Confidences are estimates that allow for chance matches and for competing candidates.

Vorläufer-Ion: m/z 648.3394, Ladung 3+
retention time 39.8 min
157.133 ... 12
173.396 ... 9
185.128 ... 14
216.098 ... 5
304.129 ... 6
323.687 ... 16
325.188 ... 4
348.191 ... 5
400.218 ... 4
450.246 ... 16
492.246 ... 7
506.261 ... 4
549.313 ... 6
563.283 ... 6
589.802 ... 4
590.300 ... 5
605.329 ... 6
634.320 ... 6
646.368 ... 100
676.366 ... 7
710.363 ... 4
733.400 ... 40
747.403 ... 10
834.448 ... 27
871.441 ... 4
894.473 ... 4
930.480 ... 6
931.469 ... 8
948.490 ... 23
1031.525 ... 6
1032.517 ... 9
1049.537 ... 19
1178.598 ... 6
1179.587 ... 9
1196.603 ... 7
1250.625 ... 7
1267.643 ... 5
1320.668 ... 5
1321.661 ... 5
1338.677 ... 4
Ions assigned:
m/z 450.246: y(4)
m/z 549.313: y(5)
m/z 646.368: y(6)
m/z 323.687: y(6)(2+)
m/z 733.400: y(7)
m/z 834.448: y(8)
m/z 948.490: y(9)
m/z 1049.537: y(10)
m/z 1196.603: y(11)
m/z 1267.643: y(12)
m/z 634.320: y(12)(2+)
m/z 1338.677: y(13)
m/z 185.128: b(2)
m/z 348.191: b(3)
m/z 506.261: b(5)
m/z 605.329: b(6)
m/z 676.366: b(7)
m/z 747.403: b(8)
m/z 894.473: b(9)
m/z 930.480: y(9)-H2O
m/z 931.469: y(9)-NH3
m/z 1031.525: y(10)-H2O
m/z 1032.517: y(10)-NH3
m/z 1178.598: y(11)-H2O
m/z 1179.587: y(11)-NH3
m/z 589.802: y(11)-H2O(2+)
m/z 1250.625: y(12)-NH3
m/z 1320.668: y(13)-H2O
m/z 1321.661: y(13)-NH3
m/z 157.133: a(2)
m/z 216.098: int. TN
m/z 325.188: int. PVGA
m/z 590.300: y(11)-H2O(2+) iso1
Peptide: IAYSAVAAFTNTSPVGAFR 99%
Modified residues: none; Chemical formula: C89H135N23O26; Calculated mass: 1941.9949 Da; Cleavages seen: 13 of 18; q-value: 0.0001; Source protein: Carbon monoxide dehydrogenase large chain (cutL4, A0A0D8FQ56); Species: Ferrimicrobium acidiphilum; Neutral mass: 1941.996 Da; Residues whose order the peaks leave open: I1-A2, S4-A5, G16-R19

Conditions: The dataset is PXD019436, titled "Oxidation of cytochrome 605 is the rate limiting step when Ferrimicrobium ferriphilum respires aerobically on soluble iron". The sample material stems from Ferrimicrobium acidiphilum DSM 19497. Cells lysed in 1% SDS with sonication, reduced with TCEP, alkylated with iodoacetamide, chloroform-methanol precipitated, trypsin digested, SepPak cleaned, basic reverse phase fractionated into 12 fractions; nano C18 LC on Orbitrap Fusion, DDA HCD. Recorded for this sample: run type: fraction series; strain: DSM 19497; material: cells; fraction: basic reverse phase fraction 05. For digestion, trypsin was used. Note that the data were acquired on Orbitrap Fusion with HCD fragmentation.